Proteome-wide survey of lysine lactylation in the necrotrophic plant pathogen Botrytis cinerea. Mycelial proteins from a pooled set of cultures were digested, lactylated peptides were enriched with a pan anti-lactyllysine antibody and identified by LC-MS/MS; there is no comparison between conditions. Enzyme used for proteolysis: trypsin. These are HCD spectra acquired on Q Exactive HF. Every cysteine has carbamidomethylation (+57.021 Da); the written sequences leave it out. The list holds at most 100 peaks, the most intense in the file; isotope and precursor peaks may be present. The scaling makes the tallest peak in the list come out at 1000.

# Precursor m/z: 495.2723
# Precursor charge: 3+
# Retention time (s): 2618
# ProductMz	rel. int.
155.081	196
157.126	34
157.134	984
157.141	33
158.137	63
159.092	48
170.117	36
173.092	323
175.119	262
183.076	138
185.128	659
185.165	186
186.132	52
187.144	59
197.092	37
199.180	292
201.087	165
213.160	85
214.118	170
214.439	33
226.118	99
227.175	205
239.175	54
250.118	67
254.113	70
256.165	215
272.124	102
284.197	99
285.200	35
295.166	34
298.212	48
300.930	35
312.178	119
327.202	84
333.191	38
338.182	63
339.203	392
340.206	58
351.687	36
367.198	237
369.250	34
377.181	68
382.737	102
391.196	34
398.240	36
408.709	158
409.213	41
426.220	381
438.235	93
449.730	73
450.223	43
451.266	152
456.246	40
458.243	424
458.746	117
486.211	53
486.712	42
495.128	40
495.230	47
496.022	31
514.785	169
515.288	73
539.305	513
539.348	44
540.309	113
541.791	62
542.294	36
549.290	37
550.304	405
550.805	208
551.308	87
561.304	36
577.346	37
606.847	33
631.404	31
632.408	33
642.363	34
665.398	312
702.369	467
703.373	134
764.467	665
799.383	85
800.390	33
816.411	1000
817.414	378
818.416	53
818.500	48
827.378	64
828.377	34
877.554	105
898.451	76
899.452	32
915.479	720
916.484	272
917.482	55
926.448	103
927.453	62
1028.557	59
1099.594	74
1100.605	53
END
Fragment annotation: 175.119 y1, 312.178 y2, 426.220 y3, 539.305 y4, 702.369 y5, 351.687 y5(2+), 816.411 y6, 408.709 y6(2+), 915.479 y7, 458.243 y7(2+), 1028.557 y8, 514.785 y8(2+), 1099.594 y9, 550.304 y9(2+), 606.847 y10(2+), 642.363 y11(2+), 201.087 b2, 272.124 b3, 456.246 b5, 799.383 y6-NH3, 898.451 y7-NH3, 449.730 y7-NH3(2+), 541.791 y9-NH3(2+), 183.076 b2-H2O, 254.113 b3-H2O, 367.198 b4-H2O, 438.235 b5-H2O, 173.092 a2, 157.134 AI-CO internal, 185.128 AI internal, 185.165 IV-CO internal, 213.160 IV internal, 214.118 VN internal, 256.165 AAI internal, 284.197 AIV internal, 298.212 IAI internal, 327.202 IVN internal, 369.250 AIAI internal, 377.181 VNY internal, 391.196 NYI internal, 398.240 AIVN internal, 158.137 AI-CO internal M+1, 186.132 AI internal M+1, 285.200 AIV internal M+1, 409.213 y6(2+) M+1, 458.746 y7(2+) M+1, 515.288 y8(2+) M+1, 540.309 y4 M+1, 542.294 y9-NH3(2+) M+1, 550.805 y9(2+) M+1, 551.308 y9(2+) M+2, 703.373 y5 M+1, 800.390 y6-NH3 M+1, 817.414 y6 M+1, 818.416 y6 M+2, 899.452 y7-NH3 M+1, 916.484 y7 M+1, 917.482 y7 M+2, 1100.605 y9 M+1
Peptide: EAAIAIVNYINHR, 0.99
PTMs: none; Molecular formula: C66H106N20O19; Cleavages seen: 11 of 12; Neutral mass: 1482.795 Da; Stretches of unproven order: E1-A2